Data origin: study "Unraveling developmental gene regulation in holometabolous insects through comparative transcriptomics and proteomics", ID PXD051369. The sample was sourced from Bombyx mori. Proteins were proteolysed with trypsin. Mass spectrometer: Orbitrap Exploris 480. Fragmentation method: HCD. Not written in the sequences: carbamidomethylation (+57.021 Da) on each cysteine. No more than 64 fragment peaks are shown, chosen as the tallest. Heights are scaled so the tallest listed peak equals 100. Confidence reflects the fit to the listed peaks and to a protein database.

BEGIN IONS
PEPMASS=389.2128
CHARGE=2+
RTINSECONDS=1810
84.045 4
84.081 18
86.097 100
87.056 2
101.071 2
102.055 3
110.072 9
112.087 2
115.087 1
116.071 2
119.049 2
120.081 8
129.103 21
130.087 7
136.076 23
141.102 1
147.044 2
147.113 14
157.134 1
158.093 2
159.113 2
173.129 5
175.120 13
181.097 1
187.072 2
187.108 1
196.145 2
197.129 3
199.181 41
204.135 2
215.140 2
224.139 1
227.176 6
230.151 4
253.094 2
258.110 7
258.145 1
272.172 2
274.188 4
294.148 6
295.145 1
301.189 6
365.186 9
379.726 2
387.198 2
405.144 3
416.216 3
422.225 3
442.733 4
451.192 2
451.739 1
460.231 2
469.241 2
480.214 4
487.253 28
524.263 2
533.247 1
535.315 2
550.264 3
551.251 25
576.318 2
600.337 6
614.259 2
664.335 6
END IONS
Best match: LIADAM[+15.9949]K
Match confidence: 99%
Modified residues: oxidation on M6; Chemical formula: C33H60N8O11S; Error: +1.1 ppm; Explained intensity: 70%; Source protein: Heat shock protein 60 (101741707, A0A8R2AFV9); Location: 183-189; Taxon: Bombyx mori; Precursor neutral mass: 776.411 Da
Annotation:
K-NH3 immonium 84.08
L/I immonium 86.10
y1-H2O 129.10
y1-NH3 130.09
y1 147.11
int. AD 187.07
a2 199.18
b2 227.18
y2-CH4SO 230.15
int. ADA 258.11
y2 294.15
y3-CH4SO 301.19
y3 365.19
int. ADAM[+15.9949] 405.14
y4-CH4SO 416.22
y4 480.21
y5-CH4SO 487.25
y5 551.25
y6-CH4SO 600.34
y6 664.34